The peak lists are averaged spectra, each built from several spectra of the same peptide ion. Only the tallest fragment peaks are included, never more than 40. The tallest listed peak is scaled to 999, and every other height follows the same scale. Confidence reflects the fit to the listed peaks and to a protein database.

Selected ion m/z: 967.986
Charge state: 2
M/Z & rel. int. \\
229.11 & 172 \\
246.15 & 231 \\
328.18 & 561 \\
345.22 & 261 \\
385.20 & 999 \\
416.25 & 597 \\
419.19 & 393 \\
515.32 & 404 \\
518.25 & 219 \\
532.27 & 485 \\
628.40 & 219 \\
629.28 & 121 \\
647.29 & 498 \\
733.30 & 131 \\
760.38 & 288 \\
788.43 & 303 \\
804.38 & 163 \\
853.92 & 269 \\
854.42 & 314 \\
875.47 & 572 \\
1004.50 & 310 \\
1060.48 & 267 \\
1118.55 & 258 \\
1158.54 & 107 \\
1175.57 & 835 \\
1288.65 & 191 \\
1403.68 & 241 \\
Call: [Acetyl]-SVVGFDLGNESC[Carbamidomethyl]IVAVAR
ID confidence: 0.99
Modifications: acetylation on the N-terminus and carbamidomethylation on C12
Monoisotopic mass: 1933.9568 Da
Bond coverage: 15 of 17
Identified fragments: 229.11 is b2 | 246.15 is y2 | 328.18 is b3 | 345.22 is y3 | 385.20 is b4 | 416.25 is y4 | 419.19 is int. VGFD | 515.32 is y5 | 532.27 is b5 | 628.40 is y6 | 629.28 is b6-18 | 647.29 is b6 | 760.38 is b7 | 788.43 is y7 | 804.38 is y15^2 | 853.92 is y16^2 | 854.42 is y16^2 13C | 875.47 is y8 | 1004.50 is y9 | 1060.48 is b10 | 1118.55 is y10 | 1158.54 is y11-17 | 1175.57 is y11 | 1288.65 is y12 | 1403.68 is y13

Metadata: The sample material stems from Zea mays. The data were collected using CID fragmentation.